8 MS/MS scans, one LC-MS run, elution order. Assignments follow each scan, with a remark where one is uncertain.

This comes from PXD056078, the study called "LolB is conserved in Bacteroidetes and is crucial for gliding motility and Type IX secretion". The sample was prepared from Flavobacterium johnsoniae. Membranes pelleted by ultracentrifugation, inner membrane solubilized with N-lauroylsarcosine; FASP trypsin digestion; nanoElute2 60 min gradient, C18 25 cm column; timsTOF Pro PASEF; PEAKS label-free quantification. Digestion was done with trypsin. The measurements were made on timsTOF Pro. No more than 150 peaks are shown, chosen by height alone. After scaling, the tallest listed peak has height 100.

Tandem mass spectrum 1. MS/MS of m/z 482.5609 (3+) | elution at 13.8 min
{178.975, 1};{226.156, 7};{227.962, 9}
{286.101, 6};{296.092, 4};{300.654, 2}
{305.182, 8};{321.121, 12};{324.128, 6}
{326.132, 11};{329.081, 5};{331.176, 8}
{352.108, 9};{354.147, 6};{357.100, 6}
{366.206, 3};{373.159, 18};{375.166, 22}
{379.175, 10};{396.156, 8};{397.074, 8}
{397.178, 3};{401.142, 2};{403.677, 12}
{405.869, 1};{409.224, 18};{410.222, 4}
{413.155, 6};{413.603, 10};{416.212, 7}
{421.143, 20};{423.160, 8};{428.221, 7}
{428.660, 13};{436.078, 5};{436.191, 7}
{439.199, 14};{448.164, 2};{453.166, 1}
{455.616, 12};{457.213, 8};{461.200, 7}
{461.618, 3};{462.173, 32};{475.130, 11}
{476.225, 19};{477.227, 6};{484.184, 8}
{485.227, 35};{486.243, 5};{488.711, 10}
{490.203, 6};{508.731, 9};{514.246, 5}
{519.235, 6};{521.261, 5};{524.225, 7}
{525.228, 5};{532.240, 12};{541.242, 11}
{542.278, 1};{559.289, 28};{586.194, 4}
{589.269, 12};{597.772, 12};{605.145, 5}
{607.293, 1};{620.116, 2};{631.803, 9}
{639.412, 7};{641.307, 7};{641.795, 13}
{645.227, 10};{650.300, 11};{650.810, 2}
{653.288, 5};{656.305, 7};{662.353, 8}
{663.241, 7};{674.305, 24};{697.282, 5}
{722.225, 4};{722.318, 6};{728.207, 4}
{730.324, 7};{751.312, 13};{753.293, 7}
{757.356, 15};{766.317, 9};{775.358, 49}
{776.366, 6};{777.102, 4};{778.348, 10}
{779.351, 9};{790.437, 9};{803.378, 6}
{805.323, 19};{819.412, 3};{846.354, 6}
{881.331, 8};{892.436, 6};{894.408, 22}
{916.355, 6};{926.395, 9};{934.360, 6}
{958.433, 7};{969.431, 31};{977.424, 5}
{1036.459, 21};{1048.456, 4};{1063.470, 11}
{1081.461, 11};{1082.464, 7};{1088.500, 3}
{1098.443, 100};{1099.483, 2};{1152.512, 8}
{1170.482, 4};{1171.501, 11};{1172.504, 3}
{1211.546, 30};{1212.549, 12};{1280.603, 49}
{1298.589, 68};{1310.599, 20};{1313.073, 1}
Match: FSIEGHTDNT(-18.01)GSAK
Match probability: 70%
Other contenders: FSIEGHTDNTGS(-18.01)AK (confidence 10%); FSIEGHTD(-18.01)NTGSAK (confidence 5%)
The fragments leave the site open.
Annotated peaks, assuming the first:
305.182,y3
324.128,internal EGH
379.175,y8-H2O++
428.221,y5-NH3
476.225,y10-H2O++
485.227,y10++
559.289,y6
597.772,y12-NH3++
656.305,y7-H2O
674.305,y7
757.356,y8-H2O
775.358,y8
776.366,y8 M+1
894.408,y9-H2O
969.431,y10
1081.461,y11-NH3
1082.464,y11-NH3 M+1
1211.546,y12
1212.549,y12 M+1
1280.603,y13-H2O
1298.589,y13

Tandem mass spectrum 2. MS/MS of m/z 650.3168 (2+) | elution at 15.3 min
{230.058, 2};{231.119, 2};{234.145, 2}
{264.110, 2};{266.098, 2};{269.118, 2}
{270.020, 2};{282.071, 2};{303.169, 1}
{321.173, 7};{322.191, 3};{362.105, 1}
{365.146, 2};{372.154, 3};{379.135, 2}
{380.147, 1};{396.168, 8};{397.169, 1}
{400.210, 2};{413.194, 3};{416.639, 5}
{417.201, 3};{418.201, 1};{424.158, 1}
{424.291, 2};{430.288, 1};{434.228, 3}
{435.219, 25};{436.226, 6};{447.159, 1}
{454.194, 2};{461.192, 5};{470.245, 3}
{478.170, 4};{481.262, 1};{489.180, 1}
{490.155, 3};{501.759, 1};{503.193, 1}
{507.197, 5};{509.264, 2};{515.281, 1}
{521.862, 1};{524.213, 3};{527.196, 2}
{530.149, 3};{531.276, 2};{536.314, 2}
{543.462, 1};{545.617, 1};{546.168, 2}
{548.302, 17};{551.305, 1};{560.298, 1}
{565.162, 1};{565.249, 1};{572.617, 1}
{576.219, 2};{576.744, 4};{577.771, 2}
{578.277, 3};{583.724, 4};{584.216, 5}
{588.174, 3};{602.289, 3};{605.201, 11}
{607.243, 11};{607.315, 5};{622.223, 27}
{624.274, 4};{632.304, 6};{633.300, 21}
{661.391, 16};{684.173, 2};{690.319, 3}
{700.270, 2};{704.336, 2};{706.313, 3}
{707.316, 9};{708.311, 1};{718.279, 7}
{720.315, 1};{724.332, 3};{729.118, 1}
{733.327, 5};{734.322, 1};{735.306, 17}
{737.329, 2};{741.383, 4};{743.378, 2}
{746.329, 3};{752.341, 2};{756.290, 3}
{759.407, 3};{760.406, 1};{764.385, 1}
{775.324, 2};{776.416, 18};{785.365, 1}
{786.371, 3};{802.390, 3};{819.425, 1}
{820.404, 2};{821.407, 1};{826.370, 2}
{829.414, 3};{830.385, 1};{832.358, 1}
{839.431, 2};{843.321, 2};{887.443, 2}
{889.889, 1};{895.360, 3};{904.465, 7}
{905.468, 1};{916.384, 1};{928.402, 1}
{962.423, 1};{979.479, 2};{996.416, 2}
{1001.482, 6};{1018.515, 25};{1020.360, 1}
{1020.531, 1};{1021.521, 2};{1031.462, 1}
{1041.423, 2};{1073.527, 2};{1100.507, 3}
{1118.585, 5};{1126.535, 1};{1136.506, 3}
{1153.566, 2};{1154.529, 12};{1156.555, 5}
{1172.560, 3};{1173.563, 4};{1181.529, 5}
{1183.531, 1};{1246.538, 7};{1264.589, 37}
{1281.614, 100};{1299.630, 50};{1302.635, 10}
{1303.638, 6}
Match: QH(+15.99)NQDLINSSK
Match probability: 75%
Annotated peaks:
234.145,y2
264.110,b2-H2O
303.169,y3-H2O
321.173,y3
322.191,y6-H2O++
379.135,b3-NH3
396.168,b3
397.169,b3 M+1
417.201,y4-H2O
418.201,y4-H2O M+1
435.219,y4
436.226,y4 M+1
507.197,b4-NH3
524.213,b4
531.276,y5-NH3
548.302,y5
577.771,y10-NH3++
622.223,b5-NH3
661.391,y6
724.332,a6
735.306,b6-NH3
752.341,b6
776.416,y7
887.443,y8-NH3
904.465,y8
905.468,y8 M+1
962.423,b8-NH3
1001.482,y9-NH3
1018.515,y9
1136.506,b10-NH3
1153.566,y10-H2O
1154.529,y10-NH3
1299.630,parent

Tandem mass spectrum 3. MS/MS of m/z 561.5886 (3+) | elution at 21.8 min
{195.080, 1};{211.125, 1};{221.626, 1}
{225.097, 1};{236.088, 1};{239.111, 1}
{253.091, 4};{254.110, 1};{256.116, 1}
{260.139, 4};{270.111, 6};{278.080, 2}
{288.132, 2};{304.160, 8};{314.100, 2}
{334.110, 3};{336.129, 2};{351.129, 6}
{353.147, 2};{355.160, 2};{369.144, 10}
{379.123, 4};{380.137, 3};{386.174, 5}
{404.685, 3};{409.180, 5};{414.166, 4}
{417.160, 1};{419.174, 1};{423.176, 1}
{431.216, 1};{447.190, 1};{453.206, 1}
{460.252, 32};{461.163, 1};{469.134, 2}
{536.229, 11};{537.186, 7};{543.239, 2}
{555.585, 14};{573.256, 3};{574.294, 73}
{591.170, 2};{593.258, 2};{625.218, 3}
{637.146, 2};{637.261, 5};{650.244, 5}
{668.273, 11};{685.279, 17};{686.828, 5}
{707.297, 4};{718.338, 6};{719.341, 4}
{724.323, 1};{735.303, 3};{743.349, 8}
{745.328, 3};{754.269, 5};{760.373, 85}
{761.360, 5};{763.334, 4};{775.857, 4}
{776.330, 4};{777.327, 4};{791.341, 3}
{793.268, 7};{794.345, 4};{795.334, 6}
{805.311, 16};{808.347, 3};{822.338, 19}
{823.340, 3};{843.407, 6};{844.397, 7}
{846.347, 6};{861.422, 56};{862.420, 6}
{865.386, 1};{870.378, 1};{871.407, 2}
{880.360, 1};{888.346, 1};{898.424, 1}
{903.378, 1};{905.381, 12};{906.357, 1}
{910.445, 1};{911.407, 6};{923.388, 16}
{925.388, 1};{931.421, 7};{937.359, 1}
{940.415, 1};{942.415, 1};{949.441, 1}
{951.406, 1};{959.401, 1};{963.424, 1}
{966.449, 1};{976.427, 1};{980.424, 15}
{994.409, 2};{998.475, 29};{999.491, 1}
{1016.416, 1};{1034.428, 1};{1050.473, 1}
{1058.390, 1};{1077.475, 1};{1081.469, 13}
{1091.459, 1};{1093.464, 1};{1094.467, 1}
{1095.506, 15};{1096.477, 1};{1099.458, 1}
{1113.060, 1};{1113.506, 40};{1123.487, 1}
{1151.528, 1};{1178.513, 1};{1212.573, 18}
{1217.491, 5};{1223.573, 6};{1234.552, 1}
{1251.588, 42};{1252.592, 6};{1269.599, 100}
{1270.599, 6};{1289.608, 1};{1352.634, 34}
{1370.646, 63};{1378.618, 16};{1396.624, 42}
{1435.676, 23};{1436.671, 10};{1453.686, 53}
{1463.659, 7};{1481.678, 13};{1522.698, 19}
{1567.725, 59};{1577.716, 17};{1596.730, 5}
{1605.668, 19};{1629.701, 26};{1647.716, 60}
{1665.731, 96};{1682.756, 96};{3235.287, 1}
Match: DNTT(-18.01)GVDHTWNGVER
Match probability: 70%
Other contenders: DNT(-18.01)TGVDHTWNGVER (confidence 10%); D(-18.01)NTTGVDHTWNGVER (confidence 5%)
The fragments leave the site open.
Annotated peaks, assuming the first:
221.626,y4-H2O++
225.097,internal DH-CO
253.091,internal DH
260.139,internal TW-CO
288.132,internal TW
304.160,y2
314.100,b3-NH3
355.160,internal T(-18.01)GVD
409.180,internal GVDH
414.166,b4
431.216,y7++
453.206,internal VDHT
460.252,y4
555.585,parent-H2O+++
574.294,y5
685.279,b7
718.338,y13-H2O++
743.349,y6-NH3
760.373,y6
775.857,y14-NH3++
794.345,a8
805.311,b8-NH3
822.338,b8
823.340,b8 M+1
843.407,y7-H2O
844.397,y7-NH3
861.422,y7
862.420,y7 M+1
905.381,b9-H2O
906.357,b9-NH3
923.388,b9
998.475,y8
1091.459,b10-H2O
1095.506,y9-H2O
1096.477,y9-NH3
1113.506,y9
1212.573,y10
1251.588,y11-H2O
1252.592,y11-H2O M+1
1269.599,y11
1270.599,y11 M+1
1352.634,y12
1435.676,y13-H2O
1436.671,y13-H2O M+1
1453.686,y13
1567.725,y14
1682.756,parent

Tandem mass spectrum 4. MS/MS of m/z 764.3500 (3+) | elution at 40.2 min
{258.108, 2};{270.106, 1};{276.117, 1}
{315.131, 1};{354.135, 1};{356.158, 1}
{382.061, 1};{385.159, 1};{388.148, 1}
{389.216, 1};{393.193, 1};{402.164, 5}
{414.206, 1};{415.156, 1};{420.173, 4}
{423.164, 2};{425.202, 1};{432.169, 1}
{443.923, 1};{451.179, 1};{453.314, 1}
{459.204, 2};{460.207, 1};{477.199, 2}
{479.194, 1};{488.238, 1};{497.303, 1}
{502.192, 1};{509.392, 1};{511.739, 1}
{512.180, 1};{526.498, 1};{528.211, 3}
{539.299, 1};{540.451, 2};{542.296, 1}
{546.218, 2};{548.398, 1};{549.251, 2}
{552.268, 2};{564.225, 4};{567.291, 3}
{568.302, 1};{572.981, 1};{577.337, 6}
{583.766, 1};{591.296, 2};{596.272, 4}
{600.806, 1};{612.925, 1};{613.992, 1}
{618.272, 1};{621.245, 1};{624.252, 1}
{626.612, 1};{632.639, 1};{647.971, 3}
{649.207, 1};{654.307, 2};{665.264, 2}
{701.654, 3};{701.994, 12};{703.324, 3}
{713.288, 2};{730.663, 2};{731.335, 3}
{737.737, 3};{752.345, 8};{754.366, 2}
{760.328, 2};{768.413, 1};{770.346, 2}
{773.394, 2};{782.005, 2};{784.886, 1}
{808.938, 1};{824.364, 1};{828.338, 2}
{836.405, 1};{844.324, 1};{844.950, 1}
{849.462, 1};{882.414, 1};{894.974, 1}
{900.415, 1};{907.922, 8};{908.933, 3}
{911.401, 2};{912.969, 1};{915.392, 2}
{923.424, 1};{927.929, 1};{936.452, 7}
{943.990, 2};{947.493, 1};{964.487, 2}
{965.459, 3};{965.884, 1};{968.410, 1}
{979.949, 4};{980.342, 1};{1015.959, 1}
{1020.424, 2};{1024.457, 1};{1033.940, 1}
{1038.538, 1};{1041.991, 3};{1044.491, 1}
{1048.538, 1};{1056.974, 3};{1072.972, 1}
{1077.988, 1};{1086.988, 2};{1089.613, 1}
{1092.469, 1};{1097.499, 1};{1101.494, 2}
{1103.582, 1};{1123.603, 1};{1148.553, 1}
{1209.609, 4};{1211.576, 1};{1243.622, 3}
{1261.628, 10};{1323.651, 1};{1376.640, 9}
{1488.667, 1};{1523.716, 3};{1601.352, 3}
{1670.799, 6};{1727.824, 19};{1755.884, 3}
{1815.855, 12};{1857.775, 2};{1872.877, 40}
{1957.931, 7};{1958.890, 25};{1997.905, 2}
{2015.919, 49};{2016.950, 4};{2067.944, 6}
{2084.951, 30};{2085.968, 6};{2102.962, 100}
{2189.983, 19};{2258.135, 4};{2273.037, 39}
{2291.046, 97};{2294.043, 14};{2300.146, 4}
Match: TSSGSGSGFFDQH(+57.02)FSQPFSVK
Match probability: 60%
Annotated peaks:
258.108,b3-H2O
276.117,b3
315.131,b4-H2O
402.164,b5-H2O
420.173,b5
477.199,b6
546.218,b7-H2O
564.225,b7
567.291,y9++
577.337,y5
621.245,b8
701.654,y19+++
730.663,y20+++
907.922,y15++
915.392,b10
927.929,y16-NH3++
936.452,y16++
979.949,y17++
1072.972,b20++
1086.988,y20-NH3++
1243.622,y10-H2O
1261.628,y10
1376.640,y11
1523.716,y12
1670.799,y13
1727.824,y14
1958.890,y17
1997.905,y18-H2O
2015.919,y18
2084.951,y19-H2O
2085.968,y19-H2O M+1
2102.962,y19
2189.983,y20
2291.046,parent

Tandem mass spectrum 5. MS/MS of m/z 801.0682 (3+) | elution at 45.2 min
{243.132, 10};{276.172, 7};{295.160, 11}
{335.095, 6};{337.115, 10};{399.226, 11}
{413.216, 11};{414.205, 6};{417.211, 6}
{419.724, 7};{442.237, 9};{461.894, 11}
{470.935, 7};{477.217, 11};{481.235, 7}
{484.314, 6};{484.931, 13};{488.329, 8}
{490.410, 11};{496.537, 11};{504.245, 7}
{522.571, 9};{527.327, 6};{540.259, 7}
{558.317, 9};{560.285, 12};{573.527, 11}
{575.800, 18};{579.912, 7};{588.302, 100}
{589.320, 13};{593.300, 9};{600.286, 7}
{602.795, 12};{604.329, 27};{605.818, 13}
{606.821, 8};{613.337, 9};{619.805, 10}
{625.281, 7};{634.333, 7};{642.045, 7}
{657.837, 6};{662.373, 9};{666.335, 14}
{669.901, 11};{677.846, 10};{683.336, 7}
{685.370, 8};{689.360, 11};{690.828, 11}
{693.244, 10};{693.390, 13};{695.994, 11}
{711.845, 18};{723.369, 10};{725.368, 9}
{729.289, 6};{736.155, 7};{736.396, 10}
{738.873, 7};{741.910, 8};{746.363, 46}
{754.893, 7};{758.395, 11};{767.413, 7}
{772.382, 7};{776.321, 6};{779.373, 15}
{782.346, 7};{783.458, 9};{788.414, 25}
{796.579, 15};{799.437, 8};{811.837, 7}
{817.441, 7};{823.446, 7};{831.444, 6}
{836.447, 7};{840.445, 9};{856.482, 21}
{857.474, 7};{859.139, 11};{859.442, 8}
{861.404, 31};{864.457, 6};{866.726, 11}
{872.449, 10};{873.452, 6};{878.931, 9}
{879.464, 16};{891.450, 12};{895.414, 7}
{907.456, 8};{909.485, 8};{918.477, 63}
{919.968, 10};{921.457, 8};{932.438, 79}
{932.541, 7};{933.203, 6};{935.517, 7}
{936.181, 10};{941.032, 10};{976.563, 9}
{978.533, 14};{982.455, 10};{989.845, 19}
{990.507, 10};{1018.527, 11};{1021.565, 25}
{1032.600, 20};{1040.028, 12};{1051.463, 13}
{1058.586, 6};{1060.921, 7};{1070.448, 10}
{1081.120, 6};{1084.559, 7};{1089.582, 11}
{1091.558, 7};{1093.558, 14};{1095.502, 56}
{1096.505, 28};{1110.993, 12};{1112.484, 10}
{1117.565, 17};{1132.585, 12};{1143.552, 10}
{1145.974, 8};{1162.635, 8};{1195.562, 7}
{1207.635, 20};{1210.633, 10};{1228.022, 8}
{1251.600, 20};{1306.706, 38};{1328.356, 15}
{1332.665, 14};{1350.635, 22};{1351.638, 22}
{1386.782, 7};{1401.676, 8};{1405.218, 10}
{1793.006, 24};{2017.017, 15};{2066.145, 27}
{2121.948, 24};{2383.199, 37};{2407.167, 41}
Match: NTLVN(-17.03)GGGVILEGVYADGTPNTTR
Match probability: 25%
Other contenders: N(-17.03)TLVNGGGVILEGVYADGTPNTTR (confidence 10%)
The fragments leave the site open.
Annotated peaks, assuming the first:
276.172,y2
399.226,internal LEGV
588.302,y5
689.360,y6
690.828,y13++
861.404,y8
891.450,b10-NH3
932.438,y9
1021.565,b11
1084.559,y22-H2O++
1093.558,y22++
1095.502,y10
1096.505,y10 M+1
1132.585,b12-H2O
1207.635,b13
1251.600,y12
1306.706,b14

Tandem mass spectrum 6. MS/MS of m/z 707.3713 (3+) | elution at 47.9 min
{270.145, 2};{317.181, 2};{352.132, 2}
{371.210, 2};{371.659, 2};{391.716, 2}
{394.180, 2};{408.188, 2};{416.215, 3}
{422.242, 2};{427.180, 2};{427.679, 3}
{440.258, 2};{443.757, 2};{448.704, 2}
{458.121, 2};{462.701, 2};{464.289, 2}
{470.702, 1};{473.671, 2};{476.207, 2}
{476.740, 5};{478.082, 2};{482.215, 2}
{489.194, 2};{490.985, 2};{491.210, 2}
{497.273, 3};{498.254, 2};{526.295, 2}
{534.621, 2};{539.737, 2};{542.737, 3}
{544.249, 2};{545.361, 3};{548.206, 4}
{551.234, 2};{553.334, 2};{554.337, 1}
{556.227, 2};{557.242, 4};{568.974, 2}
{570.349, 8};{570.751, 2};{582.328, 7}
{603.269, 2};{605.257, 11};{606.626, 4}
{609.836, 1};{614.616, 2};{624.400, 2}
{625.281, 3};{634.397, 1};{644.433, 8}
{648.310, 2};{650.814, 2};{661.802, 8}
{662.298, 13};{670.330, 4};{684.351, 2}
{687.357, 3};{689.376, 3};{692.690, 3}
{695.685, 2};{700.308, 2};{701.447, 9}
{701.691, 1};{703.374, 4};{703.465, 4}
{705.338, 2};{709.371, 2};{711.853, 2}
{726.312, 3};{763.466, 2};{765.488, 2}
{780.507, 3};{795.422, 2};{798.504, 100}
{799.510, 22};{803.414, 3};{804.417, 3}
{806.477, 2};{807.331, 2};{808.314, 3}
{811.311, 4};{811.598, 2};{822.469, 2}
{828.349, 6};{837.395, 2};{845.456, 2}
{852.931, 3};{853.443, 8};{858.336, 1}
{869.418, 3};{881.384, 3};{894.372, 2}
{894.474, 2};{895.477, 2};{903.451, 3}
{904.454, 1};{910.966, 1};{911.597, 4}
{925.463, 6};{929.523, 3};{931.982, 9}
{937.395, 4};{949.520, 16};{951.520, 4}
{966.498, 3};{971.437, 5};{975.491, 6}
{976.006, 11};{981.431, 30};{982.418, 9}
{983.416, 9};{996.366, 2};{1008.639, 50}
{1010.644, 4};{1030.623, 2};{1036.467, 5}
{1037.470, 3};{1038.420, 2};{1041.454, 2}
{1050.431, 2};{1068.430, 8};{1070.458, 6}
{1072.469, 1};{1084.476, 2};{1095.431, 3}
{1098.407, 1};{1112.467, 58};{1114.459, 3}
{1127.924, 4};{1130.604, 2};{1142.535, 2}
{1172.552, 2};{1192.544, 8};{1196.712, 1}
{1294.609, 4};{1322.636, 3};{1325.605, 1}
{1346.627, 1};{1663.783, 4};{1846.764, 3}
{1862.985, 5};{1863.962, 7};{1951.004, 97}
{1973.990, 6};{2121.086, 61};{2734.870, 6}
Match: AVSGTVSDNAGMPLPGVSVLVK and a sodium ion in place of a proton (+21.982 Da), position not fixed by the fragments
Match probability: 90%
Annotated peaks:
416.215,b5
497.273,b6-H2O
545.361,y5
553.334,internal PGVSVL
554.337,internal PGVSVL M+1
570.349,y11++
644.433,y6
701.447,y7
701.691,parent-NH3+++
780.507,y8-H2O
798.504,y8
799.510,y8 M+1
803.414,y16++
894.474,y18-H2O++
911.597,y9
931.982,y19++
966.498,y20-H2O++
975.491,y20++
981.431,b11
1008.639,y10
1095.431,b12-NH3
1112.467,b12
1196.712,y12
1862.985,y19
1973.990,b21

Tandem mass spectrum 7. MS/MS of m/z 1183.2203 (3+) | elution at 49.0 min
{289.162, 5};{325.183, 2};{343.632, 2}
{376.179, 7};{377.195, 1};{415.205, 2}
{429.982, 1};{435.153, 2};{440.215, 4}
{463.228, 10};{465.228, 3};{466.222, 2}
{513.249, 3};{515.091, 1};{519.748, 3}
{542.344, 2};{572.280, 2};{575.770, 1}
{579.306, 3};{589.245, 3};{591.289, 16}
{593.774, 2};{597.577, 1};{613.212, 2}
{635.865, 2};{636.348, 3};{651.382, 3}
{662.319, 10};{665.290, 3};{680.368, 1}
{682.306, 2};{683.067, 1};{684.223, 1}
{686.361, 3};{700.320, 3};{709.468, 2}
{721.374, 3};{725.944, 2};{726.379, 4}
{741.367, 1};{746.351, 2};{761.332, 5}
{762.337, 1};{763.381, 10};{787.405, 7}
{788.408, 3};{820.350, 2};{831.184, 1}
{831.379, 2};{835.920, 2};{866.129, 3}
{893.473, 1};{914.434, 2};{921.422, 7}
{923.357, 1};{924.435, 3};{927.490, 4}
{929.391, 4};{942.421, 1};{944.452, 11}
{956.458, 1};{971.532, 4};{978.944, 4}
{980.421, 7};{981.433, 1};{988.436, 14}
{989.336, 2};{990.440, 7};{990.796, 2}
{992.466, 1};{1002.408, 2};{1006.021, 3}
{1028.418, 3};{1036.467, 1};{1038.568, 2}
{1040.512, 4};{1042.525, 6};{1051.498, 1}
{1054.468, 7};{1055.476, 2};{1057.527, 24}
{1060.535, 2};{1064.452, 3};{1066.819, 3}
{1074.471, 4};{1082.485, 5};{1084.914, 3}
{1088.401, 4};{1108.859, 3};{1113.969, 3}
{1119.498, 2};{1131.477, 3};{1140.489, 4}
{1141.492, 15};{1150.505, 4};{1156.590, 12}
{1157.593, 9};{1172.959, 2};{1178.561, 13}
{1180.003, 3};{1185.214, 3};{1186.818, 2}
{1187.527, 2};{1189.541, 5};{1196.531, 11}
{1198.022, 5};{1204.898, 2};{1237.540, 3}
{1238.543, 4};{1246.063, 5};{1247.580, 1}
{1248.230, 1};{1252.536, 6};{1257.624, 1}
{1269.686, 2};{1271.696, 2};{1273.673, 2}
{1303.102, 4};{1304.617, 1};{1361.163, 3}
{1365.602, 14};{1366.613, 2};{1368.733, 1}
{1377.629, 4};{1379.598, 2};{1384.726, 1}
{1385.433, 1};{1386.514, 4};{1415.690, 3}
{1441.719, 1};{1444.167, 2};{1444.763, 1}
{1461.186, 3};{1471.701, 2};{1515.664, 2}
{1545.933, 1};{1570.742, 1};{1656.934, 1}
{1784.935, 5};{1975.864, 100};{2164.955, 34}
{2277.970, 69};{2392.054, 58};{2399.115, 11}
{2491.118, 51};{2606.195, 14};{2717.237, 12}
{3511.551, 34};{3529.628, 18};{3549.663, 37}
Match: AIGQSNEMLIVIDGMPINN(+0.98)GNNTNDGTTAQSSGGR
Match probability: 60%
Other contenders: AIGQSNEMLIVIDGMPINNGN(+0.98)NTNDGTTAQSSGGR (confidence 15%); AIGQSNEMLIVIDGMPIN(+0.98)NGNNTNDGTTAQSSGGR (confidence 10%)
The fragments leave the site open.
Annotated peaks, assuming the first:
289.162,y3
440.215,b5-NH3
463.228,y5
575.770,y12++
591.289,y6
662.319,y7
682.306,b7-H2O
700.320,b7
746.351,y8-NH3
763.381,y8
831.379,b8
921.422,y10
944.452,b9
988.436,y20++
1036.467,y11
1040.512,b10-NH3
1057.527,b10
1082.485,y22++
1131.477,y23-NH3++
1150.505,y12
1156.590,b11
1157.593,b11 M+1
1187.527,y24-H2O++
1196.531,y24++
1237.540,y25-NH3++
1246.063,y25++
1269.686,b12
1365.602,y14
1366.613,y14 M+1
1384.726,b13
1441.719,b14
1975.864,y20
2392.054,y24
2491.118,y25
2717.237,y27

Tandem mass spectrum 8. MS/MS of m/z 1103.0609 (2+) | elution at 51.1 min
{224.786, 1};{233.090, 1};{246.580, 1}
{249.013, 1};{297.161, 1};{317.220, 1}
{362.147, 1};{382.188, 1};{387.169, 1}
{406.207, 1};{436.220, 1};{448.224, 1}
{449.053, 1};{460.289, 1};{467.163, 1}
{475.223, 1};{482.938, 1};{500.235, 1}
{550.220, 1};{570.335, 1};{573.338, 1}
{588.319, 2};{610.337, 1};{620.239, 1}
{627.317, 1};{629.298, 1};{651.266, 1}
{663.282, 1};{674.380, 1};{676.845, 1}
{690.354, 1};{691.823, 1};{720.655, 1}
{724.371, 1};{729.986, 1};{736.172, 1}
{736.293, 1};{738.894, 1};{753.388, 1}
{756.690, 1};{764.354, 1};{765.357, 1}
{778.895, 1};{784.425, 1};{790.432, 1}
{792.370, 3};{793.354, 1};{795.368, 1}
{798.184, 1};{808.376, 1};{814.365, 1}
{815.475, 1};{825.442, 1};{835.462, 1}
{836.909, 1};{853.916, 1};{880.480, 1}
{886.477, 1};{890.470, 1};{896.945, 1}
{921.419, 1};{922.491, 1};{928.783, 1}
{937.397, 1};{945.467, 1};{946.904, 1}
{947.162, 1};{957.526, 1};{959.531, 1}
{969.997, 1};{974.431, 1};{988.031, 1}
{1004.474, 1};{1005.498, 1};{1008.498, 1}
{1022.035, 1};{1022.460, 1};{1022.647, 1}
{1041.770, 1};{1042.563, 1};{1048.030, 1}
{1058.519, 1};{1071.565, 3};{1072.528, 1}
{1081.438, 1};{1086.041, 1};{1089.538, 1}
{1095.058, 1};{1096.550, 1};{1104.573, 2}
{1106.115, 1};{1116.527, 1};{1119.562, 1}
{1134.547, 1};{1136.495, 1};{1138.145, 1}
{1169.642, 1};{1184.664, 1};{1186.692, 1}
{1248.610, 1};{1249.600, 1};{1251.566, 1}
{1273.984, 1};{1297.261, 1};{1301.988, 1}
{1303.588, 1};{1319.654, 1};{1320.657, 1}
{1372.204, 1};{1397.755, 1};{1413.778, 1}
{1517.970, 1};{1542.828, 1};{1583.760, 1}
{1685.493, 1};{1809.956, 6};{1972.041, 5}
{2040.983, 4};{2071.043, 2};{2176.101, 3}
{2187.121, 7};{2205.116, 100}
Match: YS(-18.01)YPGIEQTLNAANLEAAVAK
Match probability: 35%
Annotated peaks:
233.090,b2
317.220,y3
550.220,b5
570.335,y6-H2O
792.370,b7
815.475,y8
957.526,y10
1071.565,y11
1116.527,b10-H2O
1134.547,b10
1184.664,y12
1248.610,b11
1413.778,y14
1542.828,y15
1809.956,y18
2040.983,b20-H2O
2205.116,parent